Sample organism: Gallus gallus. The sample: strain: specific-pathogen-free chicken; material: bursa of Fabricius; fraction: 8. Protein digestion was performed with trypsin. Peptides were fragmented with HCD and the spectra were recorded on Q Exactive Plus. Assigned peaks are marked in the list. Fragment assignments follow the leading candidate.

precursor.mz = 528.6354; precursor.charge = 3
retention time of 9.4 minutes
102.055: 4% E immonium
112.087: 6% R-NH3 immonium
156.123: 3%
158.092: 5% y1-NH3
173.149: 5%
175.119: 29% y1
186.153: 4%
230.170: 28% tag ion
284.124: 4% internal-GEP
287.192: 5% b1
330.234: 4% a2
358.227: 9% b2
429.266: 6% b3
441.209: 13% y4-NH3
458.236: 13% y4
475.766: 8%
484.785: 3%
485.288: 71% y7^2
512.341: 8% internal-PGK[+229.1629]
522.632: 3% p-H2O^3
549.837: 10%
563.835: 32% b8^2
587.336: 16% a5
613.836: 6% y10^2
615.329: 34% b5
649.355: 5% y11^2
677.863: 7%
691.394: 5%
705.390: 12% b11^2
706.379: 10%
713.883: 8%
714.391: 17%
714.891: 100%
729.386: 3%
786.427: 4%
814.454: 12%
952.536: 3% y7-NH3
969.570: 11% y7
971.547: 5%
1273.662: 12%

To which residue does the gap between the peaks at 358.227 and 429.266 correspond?
The observed gap, 71.039, agrees with the residue mass of alanine (A), 71.037.

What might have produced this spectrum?
[+229.1629]-GAAGEPGK[+229.1629]PGER, very strong

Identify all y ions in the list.
y1, y4, y7, y10 and y11.

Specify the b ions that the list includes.
b1, b2, b3, b5, b8 and b11.